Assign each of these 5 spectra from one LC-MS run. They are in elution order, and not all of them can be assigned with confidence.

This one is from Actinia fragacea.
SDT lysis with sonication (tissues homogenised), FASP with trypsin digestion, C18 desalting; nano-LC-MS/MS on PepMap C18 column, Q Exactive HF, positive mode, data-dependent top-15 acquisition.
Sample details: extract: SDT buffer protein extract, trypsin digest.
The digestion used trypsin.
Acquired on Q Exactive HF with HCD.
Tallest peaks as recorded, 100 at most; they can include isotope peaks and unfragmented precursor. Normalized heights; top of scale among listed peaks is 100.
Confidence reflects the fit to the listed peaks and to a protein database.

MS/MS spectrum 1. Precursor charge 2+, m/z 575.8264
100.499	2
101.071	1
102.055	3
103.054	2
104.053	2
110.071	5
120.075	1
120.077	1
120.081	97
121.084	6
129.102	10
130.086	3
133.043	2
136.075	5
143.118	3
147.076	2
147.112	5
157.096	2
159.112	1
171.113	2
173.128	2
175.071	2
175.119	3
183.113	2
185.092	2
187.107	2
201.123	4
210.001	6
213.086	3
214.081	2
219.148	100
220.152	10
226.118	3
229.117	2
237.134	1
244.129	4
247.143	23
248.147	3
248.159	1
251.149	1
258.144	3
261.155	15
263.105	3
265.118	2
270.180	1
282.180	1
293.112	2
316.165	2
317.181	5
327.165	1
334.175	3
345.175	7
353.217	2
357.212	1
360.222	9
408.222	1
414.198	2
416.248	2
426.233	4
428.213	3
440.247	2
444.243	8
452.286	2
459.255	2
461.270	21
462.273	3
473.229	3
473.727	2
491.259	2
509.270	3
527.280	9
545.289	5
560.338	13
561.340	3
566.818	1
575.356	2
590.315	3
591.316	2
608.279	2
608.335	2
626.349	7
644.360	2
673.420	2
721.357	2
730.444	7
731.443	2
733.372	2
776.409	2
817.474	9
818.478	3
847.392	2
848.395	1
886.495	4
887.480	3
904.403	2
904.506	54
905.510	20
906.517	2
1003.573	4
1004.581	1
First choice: FVSSGIVTVNK 99%
Calculated mass: 1149.6394 Da; Error: -1.0 ppm; Protein match: ATP synthase F(1) complex subunit delta, mitochondrial (LOC116294842, A0A6P8HT25); Specificity: one end was not made by the enzyme; Residues the ladder does not order: none
Fragment ions: 120.081 immonium F, 121.084 immonium F iso1, 129.102 y1-H2O+, 130.086 y1-NH3+, 143.118 internal-GI-CO, 147.076 internal-SS-CO, 147.112 y1+, 159.112 internal-VS-CO, 171.113 internal-GI, 173.128 internal-VT-CO, 175.071 internal-SS, 183.113 internal-VT-H2O, 187.107 internal-VS, 201.123 internal-VT, 219.148 a2+, 220.152 a2+ iso1, 244.129 y2-NH3+, 247.143 b2+, 248.147 b2+ iso1, 258.144 internal-SGI, 261.155 y2+, 270.180 internal-GIV, 316.165 b3-H2O+, 334.175 b3+, 345.175 internal-SSGI, 357.212 y7-NH3++, 360.222 y3+, 444.243 y4-NH3+, 461.270 y4+, 462.273 y4+ iso1, 560.338 y5+, 561.340 y5+ iso1, 566.818 prec-H2O++, 673.420 y6+, 730.444 y7+, 731.443 y7+ iso1, 817.474 y8+, 818.478 y8+ iso1, 886.495 y9-H2O+, 887.480 y9-NH3+, 904.506 y9+, 905.510 y9+ iso1, 906.517 y9+ iso2, 1003.573 y10+, 1004.581 y10+ iso1

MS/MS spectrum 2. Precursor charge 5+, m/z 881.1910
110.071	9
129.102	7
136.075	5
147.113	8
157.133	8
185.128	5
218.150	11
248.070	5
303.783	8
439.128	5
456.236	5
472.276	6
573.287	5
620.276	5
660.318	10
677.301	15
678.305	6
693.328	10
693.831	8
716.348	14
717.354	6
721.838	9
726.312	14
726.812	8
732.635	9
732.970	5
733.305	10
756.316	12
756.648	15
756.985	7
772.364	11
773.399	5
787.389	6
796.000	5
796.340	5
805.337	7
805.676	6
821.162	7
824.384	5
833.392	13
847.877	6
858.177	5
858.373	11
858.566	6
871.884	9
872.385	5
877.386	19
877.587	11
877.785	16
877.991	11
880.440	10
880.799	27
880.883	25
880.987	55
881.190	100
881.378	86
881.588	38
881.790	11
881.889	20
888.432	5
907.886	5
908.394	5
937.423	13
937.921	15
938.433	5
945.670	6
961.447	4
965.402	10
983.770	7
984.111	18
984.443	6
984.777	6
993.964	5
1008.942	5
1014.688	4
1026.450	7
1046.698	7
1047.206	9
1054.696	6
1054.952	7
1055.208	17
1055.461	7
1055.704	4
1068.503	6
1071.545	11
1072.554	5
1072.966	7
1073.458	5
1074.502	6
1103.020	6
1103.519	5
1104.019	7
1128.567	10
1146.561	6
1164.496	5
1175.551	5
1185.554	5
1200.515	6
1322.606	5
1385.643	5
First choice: no confident match

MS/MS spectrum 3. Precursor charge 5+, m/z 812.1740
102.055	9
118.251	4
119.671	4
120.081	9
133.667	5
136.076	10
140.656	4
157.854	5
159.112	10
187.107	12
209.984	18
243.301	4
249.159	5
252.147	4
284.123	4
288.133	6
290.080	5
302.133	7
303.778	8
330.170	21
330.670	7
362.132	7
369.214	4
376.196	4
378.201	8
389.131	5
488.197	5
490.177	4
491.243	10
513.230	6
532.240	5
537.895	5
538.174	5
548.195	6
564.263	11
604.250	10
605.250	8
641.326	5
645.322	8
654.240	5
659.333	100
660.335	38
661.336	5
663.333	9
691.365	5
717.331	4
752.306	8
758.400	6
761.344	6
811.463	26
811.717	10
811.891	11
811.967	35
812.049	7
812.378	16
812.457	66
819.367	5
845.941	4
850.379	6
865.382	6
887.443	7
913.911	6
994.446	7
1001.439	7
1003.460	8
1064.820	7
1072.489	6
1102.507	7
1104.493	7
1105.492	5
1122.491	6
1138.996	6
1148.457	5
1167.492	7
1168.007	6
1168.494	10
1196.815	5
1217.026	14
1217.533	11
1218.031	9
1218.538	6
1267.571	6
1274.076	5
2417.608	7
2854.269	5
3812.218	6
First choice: VSDADTYIVGYN[+0.9840]PHAEMHTAHHMLLFGC[+57.0215]EVPASQEK via the M+1 peak 65% or VSDADTYIVGYNPHAEMHTAHHMLLFGC[+57.0215]EVPASQEK via the M+2 peak 25%
A deamidated peptide is hard to tell from a heavier isotope of the unmodified one.
Protein match: Peptidyl-glycine alpha-amidating monooxygenase B-like isoform X1 (LOC116290559, A0A6P8HEP5)
Fragment ions (best match): 102.055 immonium E, 120.081 immonium F, 136.076 immonium Y, 159.112 a2+, 187.107 b2+, 284.123 b3-H2O+, 290.080 internal-C[+57.0215]E, 302.133 b3+, 330.170 y6++, 330.670 y6++ iso1, 378.201 internal-TYI, 389.131 internal-SDAD, 488.197 b5+, 491.243 y4+, 513.230 internal-PASQE, 641.326 y6-H2O+, 659.333 y6+, 660.335 y6+ iso1, 661.336 y6+ iso2, 752.306 b7+, 758.400 y7+, 811.967 prec^5, 865.382 b8+, 887.443 y8+, 1001.439 b18++, 1003.460 b10-H2O+, 1104.493 y10+, 1105.492 y10+ iso1, 2854.269 y25-H2O+

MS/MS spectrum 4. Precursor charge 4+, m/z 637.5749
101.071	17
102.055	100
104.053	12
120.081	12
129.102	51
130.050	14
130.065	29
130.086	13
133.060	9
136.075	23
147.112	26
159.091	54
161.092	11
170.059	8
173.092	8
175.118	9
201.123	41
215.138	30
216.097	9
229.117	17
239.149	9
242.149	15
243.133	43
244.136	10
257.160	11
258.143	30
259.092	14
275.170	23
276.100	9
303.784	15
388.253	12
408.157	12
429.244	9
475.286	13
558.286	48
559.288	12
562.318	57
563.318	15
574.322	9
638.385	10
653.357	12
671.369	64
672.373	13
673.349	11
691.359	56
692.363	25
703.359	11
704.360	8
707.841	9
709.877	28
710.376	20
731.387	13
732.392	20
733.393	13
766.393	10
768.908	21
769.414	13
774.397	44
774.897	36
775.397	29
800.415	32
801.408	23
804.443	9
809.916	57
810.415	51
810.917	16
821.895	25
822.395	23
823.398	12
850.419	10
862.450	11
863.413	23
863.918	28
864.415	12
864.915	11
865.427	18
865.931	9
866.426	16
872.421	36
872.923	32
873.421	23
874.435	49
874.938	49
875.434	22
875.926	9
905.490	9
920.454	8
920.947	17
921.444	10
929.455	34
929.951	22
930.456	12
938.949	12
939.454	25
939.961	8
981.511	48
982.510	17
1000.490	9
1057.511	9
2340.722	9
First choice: K[+14.0157]SQAELEEAEERVETLESSLQK 50% or KSQAE[+14.0157]LEEAEERVETLESSLQK 15% or none of these 35%
Same sequence; the site is what is uncertain.
Fragment ions (best match): 101.071 immonium Q, 102.055 immonium E, 129.102 y1-H2O+, 130.086 y1-NH3+, 147.112 y1+, 201.123 internal-SL, 215.138 internal-TL, 216.097 internal-SQ, 229.117 internal-VE, 242.149 internal-LQ, 243.133 internal-EL, 244.136 internal-EL iso1, 257.160 y2-H2O+, 258.143 y2-NH3+, 259.092 internal-EE, 275.170 y2+, 388.253 y3+, 429.244 b4+, 475.286 y4+, 558.286 b5+, 559.288 b5+ iso1, 562.318 y5+, 563.318 y5+ iso1, 653.357 b6-H2O+, 671.369 b6+, 672.373 b6+ iso1, 673.349 y6-H2O+, 691.359 y6+, 692.363 y6+ iso1, 707.841 b12++, 709.877 y12++, 710.376 y12++ iso1, 774.397 y13++, 774.897 y13++ iso1, 775.397 y13++ iso2, 800.415 b7+, 801.408 y14-NH3++, 804.443 y7+, 809.916 y14++, 810.415 y14++ iso1, 810.917 y14++ iso2, 821.895 b14++, 822.395 b14++ iso1, 863.413 b15-H2O++, 863.918 b15-H2O++ iso1, 864.415 b15-H2O++ iso2, 864.915 b15-H2O++ iso3, 865.427 y15-H2O++, 865.931 y15-H2O++ iso1, 866.426 y15-H2O++ iso2, 872.421 b15++, 872.923 b15++ iso1, 873.421 b15++ iso2, 874.435 y15++, 874.938 y15++ iso1, 875.434 y15++ iso2, 905.490 y8+, 920.454 b16-NH3++, 929.455 b8+, 930.456 b8+ iso1, 938.949 y16++, 939.454 y16++ iso1, 939.961 y16++ iso2, 1000.490 b9+

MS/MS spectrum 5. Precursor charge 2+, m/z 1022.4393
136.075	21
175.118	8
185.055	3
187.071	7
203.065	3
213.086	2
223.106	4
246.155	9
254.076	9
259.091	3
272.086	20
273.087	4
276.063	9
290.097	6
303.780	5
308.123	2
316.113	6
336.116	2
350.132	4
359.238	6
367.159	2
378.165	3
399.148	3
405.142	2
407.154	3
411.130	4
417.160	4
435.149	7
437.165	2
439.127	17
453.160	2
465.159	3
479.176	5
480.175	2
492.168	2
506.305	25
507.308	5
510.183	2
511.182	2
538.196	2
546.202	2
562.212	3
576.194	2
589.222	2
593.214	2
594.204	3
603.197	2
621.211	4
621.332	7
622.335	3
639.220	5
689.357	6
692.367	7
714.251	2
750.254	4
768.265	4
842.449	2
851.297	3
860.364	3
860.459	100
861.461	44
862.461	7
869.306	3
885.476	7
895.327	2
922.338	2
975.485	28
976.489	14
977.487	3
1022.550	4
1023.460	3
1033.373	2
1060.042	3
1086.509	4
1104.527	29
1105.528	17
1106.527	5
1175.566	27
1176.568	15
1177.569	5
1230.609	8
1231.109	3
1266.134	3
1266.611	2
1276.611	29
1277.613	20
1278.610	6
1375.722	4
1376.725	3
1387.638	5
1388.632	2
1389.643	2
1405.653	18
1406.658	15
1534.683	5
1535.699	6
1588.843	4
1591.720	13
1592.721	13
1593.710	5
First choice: DSSYGEETAEDPAADFLAR 99%
Calculated mass: 2042.8705 Da; Error: -3.2 ppm; Protein match: Clathrin light chain (LOC116291956, A0A6P8HQW3); Specificity: one end was not made by the enzyme; Residues the ladder does not order: D1-S2, P12-A13
Fragment ions: 136.075 immonium Y, 175.118 y1+, 185.055 b2-H2O+, 187.071 internal-GE, 203.065 b2+, 213.086 internal-DP, 246.155 y2+, 259.091 internal-EE, 272.086 b3-H2O+, 273.087 b3-H2O+ iso1, 290.097 b3+, 308.123 internal-SYG, 316.113 internal-GEE, 350.132 internal-YGE, 359.238 y3+, 417.160 internal-GEET, 435.149 b4-H2O+, 437.165 internal-SYGE, 453.160 b4+, 479.176 internal-YGEE, 480.175 internal-YGEE iso1, 492.168 b5-H2O+, 506.305 y4+, 507.308 y4+ iso1, 510.183 b5+, 621.211 b6-H2O+, 621.332 y5+, 622.335 y5+ iso1, 639.220 b6+, 692.367 y6+, 750.254 b7-H2O+, 768.265 b7+, 842.449 y8-H2O+, 851.297 b8-H2O+, 860.459 y8+, 861.461 y8+ iso1, 862.461 y8+ iso2, 869.306 b8+, 922.338 b9-H2O+, 975.485 y9+, 976.489 y9+ iso1, 977.487 y9+ iso2, 1086.509 y10-H2O+, 1104.527 y10+, 1105.528 y10+ iso1, 1106.527 y10+ iso2, 1175.566 y11+, 1176.568 y11+ iso1, 1177.569 y11+ iso2, 1276.611 y12+, 1277.613 y12+ iso1, 1278.610 y12+ iso2, 1387.638 y13-H2O+, 1388.632 y13-H2O+ iso1, 1389.643 y13-H2O+ iso2, 1405.653 y13+, 1406.658 y13+ iso1, 1534.683 y14+, 1591.720 y15+, 1592.721 y15+ iso1